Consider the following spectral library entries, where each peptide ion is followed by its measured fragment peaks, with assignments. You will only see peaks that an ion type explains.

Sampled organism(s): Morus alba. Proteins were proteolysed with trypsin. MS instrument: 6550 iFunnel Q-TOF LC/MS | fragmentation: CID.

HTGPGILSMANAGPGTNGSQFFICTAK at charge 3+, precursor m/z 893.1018
MZ:70.064; int:54; label:Imm-P / MZ:104.053; int:15; label:Imm-M / MZ:130.085; int:28; label:y1-NH3 / MZ:147.113; int:19; label:y1 / MZ:186.086; int:14; label:AN internal / MZ:218.148; int:25; label:y2 /
MZ:239.115; int:30; label:b2 / MZ:319.197; int:38; label:y3 / MZ:422.199; int:21; label:y4 / MZ:450.206; int:15; label:b5 / MZ:483.240; int:21; label:b10++ / MZ:563.286; int:18; label:b6 /
MZ:566.787; int:15; label:b12-H2O++ / MZ:575.789; int:19; label:b12++ / MZ:595.785; int:23; label:b13-NH3++ / MZ:676.369; int:21; label:b7 / MZ:681.336; int:24; label:b15++ / MZ:727.334; int:20; label:y14-NH3++ /
MZ:735.861; int:60; label:y14++ / MZ:755.850; int:18; label:y15-NH3++ / MZ:764.368; int:53; label:y15++ / MZ:887.090; int:37; label:prec-H2O+++ / MZ:887.426; int:100; label:prec-NH3+++ / MZ:989.940; int:14; label:b21-NH3++ /
MZ:1079.525; int:20; label:b11 / MZ:1083.516; int:25; label:y10-H2O / MZ:1150.547; int:17; label:b12 / MZ:1207.587; int:38; label:b13 / MZ:1215.579; int:28; label:y11
How sure: 99%